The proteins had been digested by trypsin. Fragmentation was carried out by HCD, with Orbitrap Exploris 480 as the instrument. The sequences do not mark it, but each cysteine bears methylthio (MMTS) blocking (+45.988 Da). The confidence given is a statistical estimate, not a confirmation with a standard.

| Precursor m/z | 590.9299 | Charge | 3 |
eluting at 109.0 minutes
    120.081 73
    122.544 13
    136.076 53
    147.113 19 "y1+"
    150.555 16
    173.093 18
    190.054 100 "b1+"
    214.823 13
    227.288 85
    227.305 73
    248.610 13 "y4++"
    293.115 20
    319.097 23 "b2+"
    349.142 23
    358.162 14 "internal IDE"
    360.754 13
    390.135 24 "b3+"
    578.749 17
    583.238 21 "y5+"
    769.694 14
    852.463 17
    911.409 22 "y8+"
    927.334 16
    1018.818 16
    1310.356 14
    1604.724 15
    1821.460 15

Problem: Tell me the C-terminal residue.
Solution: It is lysine (K).

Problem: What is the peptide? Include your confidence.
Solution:
1) [Acetyl]-M[Oxidation]EAIDELSQLSDSM[Oxidation]K - near certain

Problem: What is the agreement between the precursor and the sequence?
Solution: Taking 590.9306 as the calculated m/z, the error equals -1.2 ppm.

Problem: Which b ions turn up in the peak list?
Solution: b1, b2 and b3.

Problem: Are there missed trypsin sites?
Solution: No missed cleavages.

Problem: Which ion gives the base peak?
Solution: The ion observed at m/z 190.054 is b1+. It represents the first residue (M), charge 1+.